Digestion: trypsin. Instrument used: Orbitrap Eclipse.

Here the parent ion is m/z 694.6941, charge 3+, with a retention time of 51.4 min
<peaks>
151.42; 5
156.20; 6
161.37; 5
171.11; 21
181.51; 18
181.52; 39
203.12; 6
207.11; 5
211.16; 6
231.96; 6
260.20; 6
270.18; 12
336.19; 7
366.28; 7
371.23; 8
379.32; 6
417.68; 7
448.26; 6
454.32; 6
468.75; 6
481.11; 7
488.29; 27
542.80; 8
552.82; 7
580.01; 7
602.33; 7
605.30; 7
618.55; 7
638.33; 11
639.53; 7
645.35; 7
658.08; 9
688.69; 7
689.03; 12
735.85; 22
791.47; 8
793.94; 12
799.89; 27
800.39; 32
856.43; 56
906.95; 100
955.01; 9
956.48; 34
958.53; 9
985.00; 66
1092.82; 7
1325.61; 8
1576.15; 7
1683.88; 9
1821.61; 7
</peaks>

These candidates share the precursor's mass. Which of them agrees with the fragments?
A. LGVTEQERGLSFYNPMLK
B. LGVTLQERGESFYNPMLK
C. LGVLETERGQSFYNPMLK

Option B: LGVTLQERGESFYNPMLK. Matched b and y fragment ions: 10 for A, 12 for B and 8 for C.

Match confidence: 0.99
Explained peaks:
  171.11 b2
  260.20 y2
  270.18 b3
  371.23 b4
  488.29 y4
  602.33 y5
  688.69 prec-H2O+++
  689.03 prec-NH3+++
  735.85 y12++
  799.89 y13++
  800.39 y13++ iso1
  856.43 y14++
  906.95 y15++
  956.48 y16++
  985.00 y17++